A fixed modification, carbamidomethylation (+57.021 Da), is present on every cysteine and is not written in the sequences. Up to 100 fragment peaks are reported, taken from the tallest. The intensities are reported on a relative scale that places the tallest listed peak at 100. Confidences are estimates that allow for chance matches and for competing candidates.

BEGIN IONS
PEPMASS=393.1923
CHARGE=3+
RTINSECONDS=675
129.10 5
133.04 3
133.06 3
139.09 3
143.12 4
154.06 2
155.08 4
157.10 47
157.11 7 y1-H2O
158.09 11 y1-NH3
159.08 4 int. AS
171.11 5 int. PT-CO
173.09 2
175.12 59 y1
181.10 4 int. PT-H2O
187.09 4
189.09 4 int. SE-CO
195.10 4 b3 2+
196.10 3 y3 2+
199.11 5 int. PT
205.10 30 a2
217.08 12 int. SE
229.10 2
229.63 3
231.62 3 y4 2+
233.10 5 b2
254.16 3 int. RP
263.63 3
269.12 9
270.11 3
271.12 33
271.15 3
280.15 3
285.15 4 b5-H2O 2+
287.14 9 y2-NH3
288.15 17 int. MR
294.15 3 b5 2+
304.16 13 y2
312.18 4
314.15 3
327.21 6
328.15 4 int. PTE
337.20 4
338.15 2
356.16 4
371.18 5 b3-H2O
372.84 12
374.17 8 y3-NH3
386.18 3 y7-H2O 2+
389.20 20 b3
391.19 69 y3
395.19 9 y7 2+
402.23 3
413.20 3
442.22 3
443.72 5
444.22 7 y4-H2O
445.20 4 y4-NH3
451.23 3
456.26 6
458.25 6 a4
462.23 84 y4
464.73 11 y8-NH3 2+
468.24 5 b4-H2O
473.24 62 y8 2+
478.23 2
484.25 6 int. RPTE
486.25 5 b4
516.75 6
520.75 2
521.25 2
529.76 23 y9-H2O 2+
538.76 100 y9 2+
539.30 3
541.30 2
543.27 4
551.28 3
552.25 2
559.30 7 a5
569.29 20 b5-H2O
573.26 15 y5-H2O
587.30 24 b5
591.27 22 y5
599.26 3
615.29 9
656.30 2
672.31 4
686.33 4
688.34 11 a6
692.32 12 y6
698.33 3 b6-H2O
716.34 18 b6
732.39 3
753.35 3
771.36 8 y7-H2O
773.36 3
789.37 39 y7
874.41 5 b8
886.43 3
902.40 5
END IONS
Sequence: TMRPTEASER
Confidence in the match: 0.99
Could also be: n/a
PTMs: none | Chemical formula: C46H80N16O18S | Theoretical neutral mass: 1176.5557 Da | Error: -0.6 ppm | Explained intensity: 76% | Cleavages seen: 9 of 9 | Stretches of unproven order: none

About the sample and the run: The origin of the sample is Homo sapiens. MS/MS fragmentation: HCD.